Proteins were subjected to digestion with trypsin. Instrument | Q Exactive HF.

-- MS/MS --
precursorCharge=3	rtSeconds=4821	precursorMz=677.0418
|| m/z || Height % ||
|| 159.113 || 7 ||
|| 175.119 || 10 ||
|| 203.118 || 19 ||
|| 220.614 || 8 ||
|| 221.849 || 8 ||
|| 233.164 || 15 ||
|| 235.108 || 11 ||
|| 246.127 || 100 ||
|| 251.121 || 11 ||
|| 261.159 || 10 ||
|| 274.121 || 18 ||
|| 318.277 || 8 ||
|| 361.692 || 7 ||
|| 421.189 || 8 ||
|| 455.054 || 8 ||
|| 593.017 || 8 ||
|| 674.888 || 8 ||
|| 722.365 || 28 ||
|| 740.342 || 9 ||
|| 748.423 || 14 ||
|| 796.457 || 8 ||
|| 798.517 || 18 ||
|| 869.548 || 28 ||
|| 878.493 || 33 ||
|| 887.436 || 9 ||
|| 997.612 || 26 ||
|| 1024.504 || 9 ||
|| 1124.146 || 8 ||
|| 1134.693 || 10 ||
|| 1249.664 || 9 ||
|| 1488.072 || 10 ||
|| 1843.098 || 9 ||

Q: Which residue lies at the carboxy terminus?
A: Arginine, symbol R.

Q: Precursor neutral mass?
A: By the relation M = (m/z − 1.00728) × 3, M is 2028.104 Da.

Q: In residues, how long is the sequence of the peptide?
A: The peptide has 17 residues.

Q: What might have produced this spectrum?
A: C[Carbamidomethyl]IFLFVDHQAGLIQLVR (0.99)

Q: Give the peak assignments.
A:
246.127,a2
878.493,y15++
869.548,y8
997.612,y9
274.121,b2
798.517,y7
233.164,internal IF-CO
748.423,y13++
261.159,internal IF
175.119,y1
1134.693,y10
796.457,y14-NH3++
421.189,b3
674.888,y12++